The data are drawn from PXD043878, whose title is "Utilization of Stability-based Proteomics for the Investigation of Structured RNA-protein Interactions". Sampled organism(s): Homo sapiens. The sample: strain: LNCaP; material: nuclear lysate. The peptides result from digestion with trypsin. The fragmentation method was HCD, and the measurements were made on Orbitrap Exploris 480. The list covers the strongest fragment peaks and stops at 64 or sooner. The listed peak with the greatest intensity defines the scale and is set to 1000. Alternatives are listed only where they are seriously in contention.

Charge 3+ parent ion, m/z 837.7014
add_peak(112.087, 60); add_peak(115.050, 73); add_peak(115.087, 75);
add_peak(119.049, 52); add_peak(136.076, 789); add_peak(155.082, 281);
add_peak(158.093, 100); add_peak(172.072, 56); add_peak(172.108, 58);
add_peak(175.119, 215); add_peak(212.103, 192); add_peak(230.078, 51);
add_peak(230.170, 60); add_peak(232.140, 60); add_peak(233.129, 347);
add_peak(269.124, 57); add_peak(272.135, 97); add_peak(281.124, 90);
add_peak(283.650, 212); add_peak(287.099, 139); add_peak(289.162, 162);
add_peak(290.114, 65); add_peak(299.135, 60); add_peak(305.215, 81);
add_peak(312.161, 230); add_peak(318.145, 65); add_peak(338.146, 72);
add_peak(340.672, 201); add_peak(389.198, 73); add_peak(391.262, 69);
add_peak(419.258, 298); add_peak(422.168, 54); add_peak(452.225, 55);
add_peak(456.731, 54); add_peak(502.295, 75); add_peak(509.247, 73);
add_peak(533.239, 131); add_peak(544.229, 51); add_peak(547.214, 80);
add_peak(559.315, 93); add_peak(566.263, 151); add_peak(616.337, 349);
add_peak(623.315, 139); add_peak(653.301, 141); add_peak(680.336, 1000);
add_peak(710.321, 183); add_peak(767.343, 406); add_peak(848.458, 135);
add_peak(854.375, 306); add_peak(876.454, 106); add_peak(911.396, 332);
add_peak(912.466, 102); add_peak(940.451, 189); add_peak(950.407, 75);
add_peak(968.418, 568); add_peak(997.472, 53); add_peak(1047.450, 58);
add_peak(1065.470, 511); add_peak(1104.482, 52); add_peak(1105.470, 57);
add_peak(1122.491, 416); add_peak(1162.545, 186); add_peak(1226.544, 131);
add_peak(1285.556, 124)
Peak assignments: 112.087 imm(R-NH3), 115.050 int. GG, 136.076 imm(Y), 155.082 int. GP, 158.093 y1-NH3, 172.072 int. GGG, 175.119 y1, 212.103 int. GGP, 230.078 int. GGN[Deamidated], 232.140 y2, 269.124 int. GPGG, 272.135 y3-NH3, 287.099 int. GGGN[Deamidated], 289.162 y3, 299.135 int. PGGS, 305.215 whole tag, 318.145 y7-H2O++, 391.262 a1, 419.258 b1, 452.225 y4, 502.295 b2-CH4SO, 509.247 y5, 533.239 y13++, 547.214 int. PYGGGN[Deamidated], 559.315 b3-CH4SO, 566.263 y6, 616.337 b4-CH4SO, 623.315 b3, 653.301 y7, 680.336 b4, 710.321 y8, 767.343 y9, 854.375 y10, 876.454 b6-CH4SO, 911.396 y11, 940.451 b6, 950.407 y12-H2O, 968.418 y12, 997.472 b7, 1065.470 y13, 1104.482 y14-H2O, 1105.470 y14-NH3, 1122.491 y14, 1162.545 b10-CH4SO, 1226.544 b10, 1285.556 y15
Top hit: [TMTpro]-NM[Oxidation]GGPYGGGN[Deamidated]YGPGGSGGSGGYGGR
Confidence: probable
Formula: C98[13C]7H152N30[15N]2O38S; Bond coverage: 20 of 24; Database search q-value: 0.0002; Neutral mass: 2510.082 Da; Order not fixed by the main ion series: M2-G3, P5-Y6, G8-N10